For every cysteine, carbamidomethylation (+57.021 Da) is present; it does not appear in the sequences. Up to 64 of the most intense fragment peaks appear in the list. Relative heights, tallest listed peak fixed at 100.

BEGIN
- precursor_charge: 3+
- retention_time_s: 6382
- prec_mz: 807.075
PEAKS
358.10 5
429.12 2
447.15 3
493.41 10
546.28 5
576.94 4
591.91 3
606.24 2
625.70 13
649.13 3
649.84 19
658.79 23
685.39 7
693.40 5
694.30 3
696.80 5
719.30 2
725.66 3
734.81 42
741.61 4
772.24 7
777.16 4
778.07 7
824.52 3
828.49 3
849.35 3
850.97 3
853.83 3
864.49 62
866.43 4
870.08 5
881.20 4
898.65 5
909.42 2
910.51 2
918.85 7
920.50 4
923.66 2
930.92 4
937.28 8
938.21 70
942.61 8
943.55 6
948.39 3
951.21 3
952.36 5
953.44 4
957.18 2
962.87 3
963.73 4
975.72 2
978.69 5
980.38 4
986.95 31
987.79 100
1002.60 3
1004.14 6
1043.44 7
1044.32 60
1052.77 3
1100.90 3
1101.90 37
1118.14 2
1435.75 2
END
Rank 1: DMIQRRALPTDAVQMFVLDEA (90%)
Mods: none | Calculated mass: 2418.2036 Da | Intensity explained: 20% | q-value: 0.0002 | Protein: ATP-dependent RNA helicase eIF4A (tif1, P47943)
Peak annotations:
  447.15 y4
  546.28 y5
  591.91 b10++
  625.70 b16+++
  658.79 b17+++
  693.40 y6
  694.30 y6 iso1
  734.81 b13++ or b19+++
  824.52 y7
  952.36 y8
  986.95 b17++
  1435.75 y13

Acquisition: This sample is of Schizosaccharomyces pombe OY26 origin. The sample: strain: oy26; material: whole cell lysate; extract: in-gel digest with AspN. Proteins were subjected to digestion with Asp-N. Tandem mass spectra were obtained on LTQ Orbitrap Elite by means of CID fragmentation. MS2 resolution: low (0.5 m/z tolerance).